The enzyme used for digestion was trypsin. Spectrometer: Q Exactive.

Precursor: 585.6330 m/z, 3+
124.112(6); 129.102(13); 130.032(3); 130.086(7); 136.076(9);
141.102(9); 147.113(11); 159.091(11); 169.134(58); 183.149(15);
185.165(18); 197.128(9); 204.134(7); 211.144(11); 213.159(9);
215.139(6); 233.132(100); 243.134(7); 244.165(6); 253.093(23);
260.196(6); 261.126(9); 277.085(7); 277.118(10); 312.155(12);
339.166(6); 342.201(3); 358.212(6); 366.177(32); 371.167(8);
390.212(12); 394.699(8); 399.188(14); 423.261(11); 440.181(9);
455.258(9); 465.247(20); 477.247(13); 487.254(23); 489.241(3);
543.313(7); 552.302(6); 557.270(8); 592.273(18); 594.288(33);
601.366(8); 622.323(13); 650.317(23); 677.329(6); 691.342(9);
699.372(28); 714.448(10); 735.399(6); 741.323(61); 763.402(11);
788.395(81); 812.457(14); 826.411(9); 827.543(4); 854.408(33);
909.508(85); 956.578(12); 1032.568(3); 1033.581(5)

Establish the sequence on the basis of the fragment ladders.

The precursor at m/z 585.6330, charge 3+, has a neutral mass of 1753.877 Da.

Take water plus a proton (19.018) as the start and read the y series from the C-terminus:
y1 147.113: +128.095 = K
y2 204.134: +57.021 = G
y3 390.212: +186.078 = W
y4 477.247: +87.035 = S
y5 592.273: +115.026 = D
y6 691.342: +99.069 = V
y7 788.395: +97.053 = P
MH+ minus the last y ion: 966.49 = a stretch of undetermined residues

b series, read from the N-terminus, beginning at a proton (1.007):
b2 253.093: +252.086 = a gap that could be D + H
b3 366.177: +113.084 = L/I
b4 465.247: +99.070 = V
b5 594.288: +129.041 = E
b6 741.323: +147.035 = M(+15.99)
b7 854.408: +113.085 = L/I

Joining the ladders at b 854.408 and y 788.395: 113.09 = L/I

Combined: <gap 252.086>LVEM[Oxidation]LLPVDSWGK. These steps give only the mass of each gap. Leu and Ile weigh the same, so both are written L.

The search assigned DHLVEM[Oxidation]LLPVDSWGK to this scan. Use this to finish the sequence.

252.086: DH, 252.086 by calculation
The peptide's calculated mass is 1753.871 Da.

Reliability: secure, 99%
Peak annotations: 129.102 y1-H2O, 130.086 y1-NH3, 147.113 y1, 159.091 immonium W, 204.134 y2, 253.093 b2, 312.155 internal PVD, 342.201 internal LVE, 366.177 b3, 371.167 b6++, 390.212 y3, 394.699 y7++, 399.188 internal PVDS, 465.247 b4, 477.247 y4, 489.241 internal LVEM[Oxidation], 592.273 y5, 594.288 b5, 677.329 b6-CH4SO, 691.342 y6, 741.323 b6, 788.395 y7, 826.411 a7, 854.408 b7